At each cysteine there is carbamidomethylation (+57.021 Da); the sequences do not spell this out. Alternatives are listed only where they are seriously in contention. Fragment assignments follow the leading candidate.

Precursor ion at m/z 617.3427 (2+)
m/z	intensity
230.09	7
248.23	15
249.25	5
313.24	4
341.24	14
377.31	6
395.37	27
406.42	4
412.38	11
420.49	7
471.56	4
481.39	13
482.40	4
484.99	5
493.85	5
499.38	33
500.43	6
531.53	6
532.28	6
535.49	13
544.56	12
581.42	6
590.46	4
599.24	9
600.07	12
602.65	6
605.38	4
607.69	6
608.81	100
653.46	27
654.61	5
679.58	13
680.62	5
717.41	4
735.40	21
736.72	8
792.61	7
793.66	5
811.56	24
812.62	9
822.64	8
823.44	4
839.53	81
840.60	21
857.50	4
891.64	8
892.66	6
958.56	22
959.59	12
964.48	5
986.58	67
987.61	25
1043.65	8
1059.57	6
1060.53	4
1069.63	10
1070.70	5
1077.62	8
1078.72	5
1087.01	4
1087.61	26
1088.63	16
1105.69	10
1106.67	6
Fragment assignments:
248.23 → y2
581.42 → y4
735.40 → y6
964.48 → y9
1077.62 → y10
341.24 → b3
412.38 → b4
499.38 → b5
653.46 → b7
839.53 → b8
986.58 → b9
1087.61 → b10
544.56 → b10(2+)
377.31 → y3-H2O
717.41 → y6-H2O
481.39 → b5-H2O
1069.63 → b10-H2O
313.24 → a3
811.56 → a8
958.56 → a9
395.37 → y3 or b4-NH3
608.81 → precursor-H2O(2+)
500.43 → b5 iso1
654.61 → b7 iso1
840.60 → b8 iso1
987.61 → b9 iso1
1078.72 → y10 iso1
1088.63 → b10 iso1
Likeliest peptide: RLAASPGWFTK - high
Modifications: none; Mass error: +3.4 ppm; Backbone bonds with an ion: 9 of 10; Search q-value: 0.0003; Source protein: Adenosylhomocysteinase (ahcY, B5ZV80); Protein positions: 171-181; Organism: Rhizobium leguminosarum; Observed mass: 1232.671 Da

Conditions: Sample conditions: material: root nodule bacteroids. Proteins were subjected to digestion with trypsin. How were the spectra acquired? On LTQ Orbitrap, using CID. Fragment m/z values are accurate only to about 0.5.